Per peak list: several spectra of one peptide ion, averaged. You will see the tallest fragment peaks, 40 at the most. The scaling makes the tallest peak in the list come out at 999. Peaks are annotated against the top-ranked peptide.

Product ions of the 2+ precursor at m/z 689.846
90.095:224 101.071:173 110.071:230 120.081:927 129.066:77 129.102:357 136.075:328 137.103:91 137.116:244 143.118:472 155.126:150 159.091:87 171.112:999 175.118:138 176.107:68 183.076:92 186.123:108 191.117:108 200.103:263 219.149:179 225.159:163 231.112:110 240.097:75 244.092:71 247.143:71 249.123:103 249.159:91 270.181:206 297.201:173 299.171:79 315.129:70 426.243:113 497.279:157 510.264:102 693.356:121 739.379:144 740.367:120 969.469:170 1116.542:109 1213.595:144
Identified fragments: b2 +VA (171.112), b3 +V (270.181), b13-H2O (1213.595), a2 (143.118), internal NAE (315.129), Imm-F (120.081)
Best hit: VAVFTQ[Deamidated]GANAEAAK[Deamidated] [30%] or VAVFTQGAN[Deamidated]AEAAK[Deamidated] [30%]
These differ only in where the modification sits.

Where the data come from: The analysed material came from Escherichia coli. Fragmentation | HCD.